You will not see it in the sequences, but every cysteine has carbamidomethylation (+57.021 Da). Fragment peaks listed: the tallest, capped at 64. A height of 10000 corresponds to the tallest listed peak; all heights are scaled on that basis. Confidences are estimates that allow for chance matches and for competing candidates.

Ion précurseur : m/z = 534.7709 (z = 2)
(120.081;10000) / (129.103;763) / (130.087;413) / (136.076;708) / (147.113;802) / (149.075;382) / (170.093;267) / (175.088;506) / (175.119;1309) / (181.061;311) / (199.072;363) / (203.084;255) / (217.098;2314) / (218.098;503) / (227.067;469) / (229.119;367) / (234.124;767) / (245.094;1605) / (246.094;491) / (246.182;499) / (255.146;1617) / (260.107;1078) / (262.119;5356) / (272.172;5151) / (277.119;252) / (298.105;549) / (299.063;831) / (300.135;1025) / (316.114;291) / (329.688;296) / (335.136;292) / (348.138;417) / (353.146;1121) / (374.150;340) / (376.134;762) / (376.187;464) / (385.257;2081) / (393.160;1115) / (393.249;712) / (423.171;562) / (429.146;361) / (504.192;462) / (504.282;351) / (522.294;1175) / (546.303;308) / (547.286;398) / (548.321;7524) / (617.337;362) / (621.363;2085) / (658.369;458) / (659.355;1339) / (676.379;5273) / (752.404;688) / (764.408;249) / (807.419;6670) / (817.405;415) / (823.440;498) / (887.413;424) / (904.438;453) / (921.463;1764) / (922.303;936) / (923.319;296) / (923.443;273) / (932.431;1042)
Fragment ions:
| m/z | ion |
|---|---|
| 175.119 | y1 +R |
| 272.172 | y2 +P |
| 385.257 | y3 +I |
| 548.321 | y4 +Y |
| 676.379 | y5 +Q |
| 807.419 | y6 +M |
| 921.463 | y7 +N |
| 262.119 | b2 +FN |
| 393.160 | b3 +M |
| 255.146 | y2-NH3 |
| 659.355 | y5-NH3 |
| 904.438 | y7-NH3 |
| 245.094 | b2-NH3 |
| 376.134 | b3-NH3 |
| 504.192 | b4-NH3 |
| 234.124 | a2 |
| 260.107 | internal MQ |
| 374.150 | internal NMQ |
| 423.171 | internal MQY |
| 120.081 | imm(F) |
| 136.076 | imm(Y) |
Candidate: FNMQYIPR
P(correct): 0.99
PTMs: none
Formula: C49H73N13O12S
Calculated monoisotopic mass: 1067.5222 Da
Precursor mass error: +4.7 ppm
Explained intensity: 69%
Bond coverage: 7 of 7
Taxon: Homo sapiens
Measured neutral mass: 1067.527 Da
Residues whose order the peaks leave open: none

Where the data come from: Origin (species): Homo sapiens. The fragmentation method was HCD.